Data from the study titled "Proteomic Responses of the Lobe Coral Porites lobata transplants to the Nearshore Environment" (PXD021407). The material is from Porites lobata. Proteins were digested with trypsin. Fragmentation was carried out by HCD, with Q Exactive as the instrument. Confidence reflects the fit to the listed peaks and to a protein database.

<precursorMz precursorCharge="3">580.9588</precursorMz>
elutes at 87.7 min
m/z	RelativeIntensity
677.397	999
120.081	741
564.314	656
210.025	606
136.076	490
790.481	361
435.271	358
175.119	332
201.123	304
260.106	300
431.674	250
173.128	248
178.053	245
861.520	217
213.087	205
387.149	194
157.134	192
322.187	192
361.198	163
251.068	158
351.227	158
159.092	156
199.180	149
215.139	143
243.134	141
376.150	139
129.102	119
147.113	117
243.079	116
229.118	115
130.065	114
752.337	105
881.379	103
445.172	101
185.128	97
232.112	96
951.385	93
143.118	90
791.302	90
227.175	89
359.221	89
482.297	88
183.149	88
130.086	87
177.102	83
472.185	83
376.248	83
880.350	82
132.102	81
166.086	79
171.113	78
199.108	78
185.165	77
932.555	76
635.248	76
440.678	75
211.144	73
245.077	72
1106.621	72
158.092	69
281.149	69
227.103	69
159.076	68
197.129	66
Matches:
1. VC[Carbamidomethyl]PDYSSAAILELFR (firm)
Modifications: carbamidomethylation on C2; Precursor mass error: -0.4 ppm; Intensity explained: 58%; Cleavages seen: 11 of 14; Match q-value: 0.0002; Organism: Porites lobata; Observed mass: 1739.855 Da; Stretches of unproven order: V1-C2, P3-D4
Peak assignments:
120.081,F immonium
136.076,Y immonium
157.134,int. AI-CO
158.092,y1-NH3
159.076,int. SA
175.119,y1
185.128,int. AI
199.180,int. IL-CO
213.087,int. PD
215.139,int. LE-CO
227.175,int. IL
232.112,a2
243.134,int. LE
260.106,b2
322.187,y2
376.150,int. PDY
435.271,y3
472.185,b4
564.314,y4
635.248,b5
677.397,y5
790.481,y6
791.302,b7-H2O
861.520,y7
880.350,b8
932.555,y8
951.385,b9
1106.621,y10